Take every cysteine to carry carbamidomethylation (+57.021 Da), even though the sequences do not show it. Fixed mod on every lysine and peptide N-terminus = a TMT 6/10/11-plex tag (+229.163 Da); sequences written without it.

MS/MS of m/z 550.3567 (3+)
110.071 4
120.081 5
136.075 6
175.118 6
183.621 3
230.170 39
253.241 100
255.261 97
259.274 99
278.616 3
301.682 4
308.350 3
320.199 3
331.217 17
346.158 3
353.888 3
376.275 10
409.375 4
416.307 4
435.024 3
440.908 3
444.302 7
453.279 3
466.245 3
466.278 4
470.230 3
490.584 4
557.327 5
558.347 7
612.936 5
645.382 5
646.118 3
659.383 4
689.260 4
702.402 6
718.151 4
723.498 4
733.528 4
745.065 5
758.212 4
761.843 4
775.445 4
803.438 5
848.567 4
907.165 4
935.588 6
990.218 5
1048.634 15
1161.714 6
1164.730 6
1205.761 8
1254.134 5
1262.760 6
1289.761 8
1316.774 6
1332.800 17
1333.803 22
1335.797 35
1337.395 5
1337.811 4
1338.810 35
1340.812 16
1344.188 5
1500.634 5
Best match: TINSGTLKK
How sure: 90%
Other possibilities: nothing close
Formula: C65[13C]12H136N15[15N]3O20 | Explained intensity: 15% | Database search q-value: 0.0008 | Residues the ladder does not order: none
Assignments: intact tag 230.17 | b1 331.22 | y1 376.28 | y7 1205.76 | b3 558.35 | b2 444.30 | b5 702.40 | b4 645.38 | b6 803.44 | a2 416.31 | y2 733.53

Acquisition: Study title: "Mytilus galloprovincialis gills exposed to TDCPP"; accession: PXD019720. Species sampled: Mytilus galloprovincialis. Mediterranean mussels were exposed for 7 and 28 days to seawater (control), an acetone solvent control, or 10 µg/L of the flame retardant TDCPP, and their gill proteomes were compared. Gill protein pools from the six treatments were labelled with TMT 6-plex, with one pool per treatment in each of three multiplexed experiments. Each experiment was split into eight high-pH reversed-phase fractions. Experimental condition: run type: fraction series; material: gills; mixed conditions: control, solvent control (acetone) and TDCPP 10 µg/L at 7 and 28 days; extract: high pH reversed-phase peptide fraction; fraction: fraction 8. Cleaved with trypsin. Source instrument: LTQ Orbitrap Elite.